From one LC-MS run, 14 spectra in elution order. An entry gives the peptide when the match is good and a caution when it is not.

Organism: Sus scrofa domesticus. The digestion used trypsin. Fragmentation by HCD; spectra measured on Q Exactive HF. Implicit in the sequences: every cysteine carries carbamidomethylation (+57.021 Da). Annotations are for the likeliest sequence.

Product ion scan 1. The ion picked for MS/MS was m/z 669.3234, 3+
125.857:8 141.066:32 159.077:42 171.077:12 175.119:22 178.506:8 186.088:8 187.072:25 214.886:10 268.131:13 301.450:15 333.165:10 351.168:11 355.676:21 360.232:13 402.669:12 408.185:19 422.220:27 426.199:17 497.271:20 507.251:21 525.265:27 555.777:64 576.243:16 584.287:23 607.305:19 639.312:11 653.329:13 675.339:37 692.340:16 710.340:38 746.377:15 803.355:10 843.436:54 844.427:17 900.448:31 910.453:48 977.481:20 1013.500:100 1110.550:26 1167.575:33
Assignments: 1013.50 = y10, 555.78 = y11(2+), 843.44 = y8, 910.45 = y19(2+), 159.08 = a2, 675.34 = y6, 1167.58 = y12, 900.45 = y9, 525.27 = int(P(ox)GPTGV), 422.22 = y8(2+), 1110.55 = y11, 187.07 = b2, 584.29 = y12(2+), 175.12 = y1, 507.25 = y10(2+), 426.20 = int(P(ox)GPTG), 746.38 = y7, 268.13 = int(P(ox)GP), 360.23 = y3, 171.08 = int(P(ox)G), 639.31 = y13-H2O(2+), 186.09 = int(QG)
Ranking:
  GEP(ox)GPTGVQGPP(ox)GPAGEEGKR | leaning

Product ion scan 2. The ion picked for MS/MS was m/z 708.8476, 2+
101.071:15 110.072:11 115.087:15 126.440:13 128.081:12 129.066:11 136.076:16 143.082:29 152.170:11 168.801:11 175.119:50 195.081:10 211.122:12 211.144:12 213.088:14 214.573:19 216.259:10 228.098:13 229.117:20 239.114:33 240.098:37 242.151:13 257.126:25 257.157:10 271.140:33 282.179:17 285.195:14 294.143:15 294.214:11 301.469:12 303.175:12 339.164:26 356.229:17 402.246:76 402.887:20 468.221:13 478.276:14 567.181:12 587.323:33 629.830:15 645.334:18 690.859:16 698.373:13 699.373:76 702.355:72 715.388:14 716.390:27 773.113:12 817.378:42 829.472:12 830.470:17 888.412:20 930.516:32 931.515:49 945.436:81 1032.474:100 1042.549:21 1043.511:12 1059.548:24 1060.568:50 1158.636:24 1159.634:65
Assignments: 1032.47 = y12, 945.44 = y11, 402.25 = y4, 702.36 = y8, 175.12 = y1, 817.38 = y9, 271.14 = b4, 143.08 = b2, 888.41 = y10, 645.33 = y7, 115.09 = a2, 242.15 = int(AGL), 257.16 = y2-NH3
Ranking:
  AAAGLSGADGGADGAVR with an M+1 precursor | confident
PTMs: none | Monoisotopic mass: 1414.6801 Da

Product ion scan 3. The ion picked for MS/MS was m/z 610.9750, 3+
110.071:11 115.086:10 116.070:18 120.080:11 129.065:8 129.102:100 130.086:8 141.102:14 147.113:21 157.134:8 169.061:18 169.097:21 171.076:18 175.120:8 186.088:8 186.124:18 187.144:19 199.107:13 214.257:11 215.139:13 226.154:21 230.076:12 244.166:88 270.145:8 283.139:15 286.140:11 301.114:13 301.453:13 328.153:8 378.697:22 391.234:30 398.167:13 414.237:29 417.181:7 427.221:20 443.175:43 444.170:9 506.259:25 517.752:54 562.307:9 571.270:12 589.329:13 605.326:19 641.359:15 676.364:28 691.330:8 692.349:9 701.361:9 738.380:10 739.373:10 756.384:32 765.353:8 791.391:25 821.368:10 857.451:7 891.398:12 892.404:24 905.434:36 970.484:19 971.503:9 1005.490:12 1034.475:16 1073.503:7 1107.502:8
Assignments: 129.10 = y1-H2O, 244.17 = y2, 443.18 = int(PTED), 905.43 = y8, 756.38 = b7, 391.23 = y3, 676.36 = y6, 506.26 = y4, 791.39 = y7, 378.70 = b7(2+), 147.11 = y1, 169.10 = b2-NH3, 226.15 = y2-H2O, 427.22 = b8(2+), 605.33 = y5, 186.12 = b2, 283.14 = int(PAN), 641.36 = b6, 301.11 = int(AND), 398.17 = int(DPAN), 120.08 = imm. F, 286.14 = int(DAV), 738.38 = b7-H2O, 130.09 = y1-NH3
Ranking:
  GKKPTEDPANDAVDFPK with an M+2 precursor | confident
PTMs: none | Monoisotopic mass: 1827.9003 Da

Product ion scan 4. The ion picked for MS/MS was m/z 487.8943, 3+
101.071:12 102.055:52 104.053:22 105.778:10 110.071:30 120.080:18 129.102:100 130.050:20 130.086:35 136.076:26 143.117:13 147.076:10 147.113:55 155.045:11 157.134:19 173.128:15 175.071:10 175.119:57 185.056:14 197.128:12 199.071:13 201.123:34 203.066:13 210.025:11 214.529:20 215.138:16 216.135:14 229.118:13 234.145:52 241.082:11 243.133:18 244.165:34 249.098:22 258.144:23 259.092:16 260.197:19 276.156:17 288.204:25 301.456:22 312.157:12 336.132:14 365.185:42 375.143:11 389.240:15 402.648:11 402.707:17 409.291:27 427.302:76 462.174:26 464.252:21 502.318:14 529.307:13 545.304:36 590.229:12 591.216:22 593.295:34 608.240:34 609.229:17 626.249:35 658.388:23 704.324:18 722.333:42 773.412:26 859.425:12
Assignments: 129.10 = y1-H2O, 147.11 = y1, 102.06 = imm. E, 234.15 = y2, 365.19 = y3, 722.33 = y6, 626.25 = b6, 130.09 = y1-NH3, 608.24 = b6-H2O, 593.30 = y5, 110.07 = imm. H, 249.10 = b2-NH3, 104.05 = imm. M, 464.25 = y4, 704.32 = y6-H2O, 609.23 = b6-NH3, 216.14 = y2-H2O, 336.13 = b3-NH3, 101.07 = a1
Ranking:
  QHSGSELEEVMSK with an M+1 precursor | confident
PTMs: none | Monoisotopic mass: 1459.6613 Da

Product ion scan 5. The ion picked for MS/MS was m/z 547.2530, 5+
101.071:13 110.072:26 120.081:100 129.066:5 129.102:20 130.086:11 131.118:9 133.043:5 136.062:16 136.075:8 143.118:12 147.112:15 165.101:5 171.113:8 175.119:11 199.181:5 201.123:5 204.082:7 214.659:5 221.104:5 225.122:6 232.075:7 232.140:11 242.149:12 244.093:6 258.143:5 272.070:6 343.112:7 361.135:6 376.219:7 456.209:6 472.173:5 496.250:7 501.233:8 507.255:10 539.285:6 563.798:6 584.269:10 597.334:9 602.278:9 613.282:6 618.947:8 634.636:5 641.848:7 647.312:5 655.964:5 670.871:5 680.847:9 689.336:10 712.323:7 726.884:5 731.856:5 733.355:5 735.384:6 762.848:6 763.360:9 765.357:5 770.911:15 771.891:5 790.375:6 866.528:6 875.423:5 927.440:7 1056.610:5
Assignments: 120.08 = imm. F, 110.07 = imm. H, 129.10 = y1-H2O, 147.11 = y1, 101.07 = imm. Q, 242.15 = b2, 143.12 = int(AV-CO), 130.09 = y1-NH3, 689.34 = y11(2+), 584.27 = b6-H2O, 602.28 = b6, 618.95 = y15(3+), 136.08 = imm. Y, 501.23 = b5, 171.11 = int(AV), 927.44 = y7, 376.22 = y3, 232.08 = int(CA), 204.08 = int(CA-CO), 790.38 = y6, 539.29 = y4, 225.12 = b2-NH3, 361.14 = int(SGDT), 762.85 = y12(2+), 258.14 = y2-NH3, 133.04 = imm. C(cam)
Ranking:
  LQSGDTFQCAVM(ox)HEALHNHYTQK with an M+1 precursor | confident
PTMs: oxidation on M12 | Monoisotopic mass: 2730.2279 Da

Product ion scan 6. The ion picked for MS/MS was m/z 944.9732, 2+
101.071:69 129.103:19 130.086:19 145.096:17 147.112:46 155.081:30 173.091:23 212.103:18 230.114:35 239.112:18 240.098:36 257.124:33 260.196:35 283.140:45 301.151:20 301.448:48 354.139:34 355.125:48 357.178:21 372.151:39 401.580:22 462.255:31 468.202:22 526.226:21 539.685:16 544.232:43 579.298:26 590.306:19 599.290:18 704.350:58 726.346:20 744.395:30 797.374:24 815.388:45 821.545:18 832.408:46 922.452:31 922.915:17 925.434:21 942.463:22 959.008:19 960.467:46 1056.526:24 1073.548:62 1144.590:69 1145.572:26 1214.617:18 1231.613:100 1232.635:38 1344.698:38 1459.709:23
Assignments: 1231.61 = y11, 1144.59 = y10, 101.07 = imm. Q, 1073.55 = y9, 704.35 = y6, 832.41 = y7, 147.11 = y1, 960.47 = y8, 283.14 = b3-H2O, 815.39 = b8, 544.23 = b5, 372.15 = int(QQD), 1344.70 = y12, 260.20 = y2, 230.11 = int(TQ), 257.12 = int(QQ), 462.26 = y4, 155.08 = b2-H2O, 797.37 = b8-H2O, 1056.53 = b10, 1459.71 = y13, 173.09 = b2, 942.46 = y8-H2O, 526.23 = b5-H2O, 301.15 = b3, 726.35 = b7-H2O, 130.09 = y1-NH3, 129.10 = y1-H2O, 590.31 = y5, 212.10 = int(TQ-H2O), 1214.62 = y11-NH3, 145.10 = a2
Ranking:
  ATQQDLSALQQNQSDLK with an M+1 precursor | confident
PTMs: none | Monoisotopic mass: 1886.9334 Da

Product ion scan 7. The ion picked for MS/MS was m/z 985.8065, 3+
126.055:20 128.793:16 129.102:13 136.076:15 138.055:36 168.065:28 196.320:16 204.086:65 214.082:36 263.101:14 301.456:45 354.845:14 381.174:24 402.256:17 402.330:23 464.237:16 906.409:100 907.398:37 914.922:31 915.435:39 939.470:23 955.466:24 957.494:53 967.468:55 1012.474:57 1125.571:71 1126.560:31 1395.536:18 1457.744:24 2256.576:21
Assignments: 906.41 = y8, 1125.57 = b10, 1012.47 = b9, 914.92 = y17(2+), 464.24 = y4, 129.10 = y1-H2O
Ranking:
  GQQGVQREEIPPADLSDQVPDTESETK with an M+2 precursor | tentative

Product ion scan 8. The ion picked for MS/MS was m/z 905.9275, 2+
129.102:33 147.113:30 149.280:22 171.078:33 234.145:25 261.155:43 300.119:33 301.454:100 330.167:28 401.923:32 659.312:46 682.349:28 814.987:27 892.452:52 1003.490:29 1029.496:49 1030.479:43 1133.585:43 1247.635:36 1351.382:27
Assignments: 892.45 = y7, 1133.59 = y9, 261.16 = y2, 1247.64 = y10, 129.10 = y1-H2O, 300.12 = b3-H2O, 171.08 = b2-H2O, 147.11 = y1, 1003.49 = y8-NH3
Ranking:
  TSENMNLQFENQLNK with an M+1 precursor | fairly confident
PTMs: none | Monoisotopic mass: 1808.8363 Da

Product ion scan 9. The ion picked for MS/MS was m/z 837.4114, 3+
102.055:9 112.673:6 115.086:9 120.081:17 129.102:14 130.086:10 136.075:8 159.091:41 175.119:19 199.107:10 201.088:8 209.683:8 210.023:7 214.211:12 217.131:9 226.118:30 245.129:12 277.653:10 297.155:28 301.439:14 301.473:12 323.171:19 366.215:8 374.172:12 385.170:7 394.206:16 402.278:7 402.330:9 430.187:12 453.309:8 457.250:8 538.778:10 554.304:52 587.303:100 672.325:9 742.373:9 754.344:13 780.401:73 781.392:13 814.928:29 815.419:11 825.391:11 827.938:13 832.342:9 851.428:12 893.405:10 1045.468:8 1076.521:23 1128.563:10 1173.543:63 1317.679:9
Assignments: 587.30 = y11(2+), 780.40 = y7, 554.30 = y5, 159.09 = imm. W, 226.12 = int(PQ), 297.16 = int(APQ), 323.17 = int(PPQ), 175.12 = y1, 394.21 = int(PPQA), 754.34 = b7, 851.43 = y8, 825.39 = b8, 277.65 = y5(2+), 538.78 = y10(2+), 102.06 = a1, 457.25 = y4, 201.09 = b2
Ranking:
  EAAPQAWAGPVEEPPQAPEPPQGR with an M+1 precursor | fairly confident
PTMs: none | Monoisotopic mass: 2508.2034 Da

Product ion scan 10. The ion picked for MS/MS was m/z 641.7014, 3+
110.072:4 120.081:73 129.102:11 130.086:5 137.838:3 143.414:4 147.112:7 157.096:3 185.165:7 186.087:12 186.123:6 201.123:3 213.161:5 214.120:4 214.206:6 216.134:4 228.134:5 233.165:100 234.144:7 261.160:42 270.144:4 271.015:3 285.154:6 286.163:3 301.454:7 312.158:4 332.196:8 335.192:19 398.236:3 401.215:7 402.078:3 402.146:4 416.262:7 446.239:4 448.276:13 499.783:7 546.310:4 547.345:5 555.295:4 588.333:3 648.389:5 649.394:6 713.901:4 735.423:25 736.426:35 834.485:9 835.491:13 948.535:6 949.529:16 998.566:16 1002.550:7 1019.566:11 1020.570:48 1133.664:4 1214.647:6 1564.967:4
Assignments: 120.08 = imm. F, 261.16 = y4(2+), 736.43 = y6, 998.57 = y8, 835.49 = y7, 186.09 = int(GGA), 129.10 = y1-H2O, 499.78 = y8(2+), 147.11 = y1, 649.39 = y5, 285.15 = int(NIG), 228.13 = int(IGG), 130.09 = y1-NH3, 555.30 = y9-H2O(2+), 398.24 = b8(2+)
Ranking:
  RINIGGALEYVSKNIFK with an M+1 precursor | fairly confident
PTMs: none | Monoisotopic mass: 1921.0785 Da

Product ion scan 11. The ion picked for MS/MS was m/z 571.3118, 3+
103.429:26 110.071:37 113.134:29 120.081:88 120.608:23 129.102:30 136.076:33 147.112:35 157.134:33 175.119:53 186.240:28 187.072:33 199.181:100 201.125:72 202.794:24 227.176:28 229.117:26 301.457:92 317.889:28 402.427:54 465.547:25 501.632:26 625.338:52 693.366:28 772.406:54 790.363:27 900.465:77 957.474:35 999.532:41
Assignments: 199.18 = a2, 120.08 = imm. F, 900.47 = y7, 772.41 = y6, 175.12 = y1, 625.34 = y5, 999.53 = y8, 110.07 = imm. H, 187.07 = int(GE), 227.18 = b2, 229.12 = int(LD)
Ranking:
  LIGELDAVQFAELHR with an M+1 precursor | fairly confident
PTMs: none | Monoisotopic mass: 1709.9101 Da

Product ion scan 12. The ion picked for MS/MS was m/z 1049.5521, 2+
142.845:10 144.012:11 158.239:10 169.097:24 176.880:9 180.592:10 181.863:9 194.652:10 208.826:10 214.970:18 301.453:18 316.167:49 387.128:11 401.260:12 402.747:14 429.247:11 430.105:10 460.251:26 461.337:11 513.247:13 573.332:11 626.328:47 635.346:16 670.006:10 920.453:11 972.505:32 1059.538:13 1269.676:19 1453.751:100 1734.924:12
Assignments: 1453.75 = y14, 316.17 = int(PAF), 626.33 = b7-H2O, 972.51 = y9, 460.25 = y4, 169.10 = int(PA), 1269.68 = y12, 635.35 = y12(2+), 1059.54 = y10, 513.25 = b6-H2O, 1734.92 = b18, 429.25 = int(PAFL), 573.33 = y5
Ranking:
  GGTPAFLPSPLSPQSSLPTSR with an M+1 precursor | fairly confident
PTMs: none | Monoisotopic mass: 2096.0902 Da

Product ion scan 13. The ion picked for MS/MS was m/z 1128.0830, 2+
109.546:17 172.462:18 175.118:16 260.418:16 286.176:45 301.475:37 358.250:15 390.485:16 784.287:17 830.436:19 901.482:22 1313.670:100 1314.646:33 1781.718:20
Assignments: 1313.67 = y13, 286.18 = b3, 901.48 = y9, 830.44 = y8, 175.12 = y1
Ranking:
  TALINADELPTDVAGGEALLDR with an M+1 precursor | tentative

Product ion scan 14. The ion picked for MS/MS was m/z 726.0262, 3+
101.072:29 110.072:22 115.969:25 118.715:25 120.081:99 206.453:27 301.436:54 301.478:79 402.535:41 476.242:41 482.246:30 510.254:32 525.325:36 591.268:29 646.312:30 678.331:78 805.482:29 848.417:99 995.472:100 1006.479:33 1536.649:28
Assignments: 995.47 = y9, 120.08 = imm. F, 848.42 = y8, 678.33 = b6, 476.24 = y4, 510.25 = b4, 591.27 = y5, 101.07 = imm. Q, 110.07 = imm. H
Ranking:
  HVCLPAFNQLFGLSDSVDR with an M+1 precursor | fairly confident
PTMs: only the fixed ones | Monoisotopic mass: 2174.0579 Da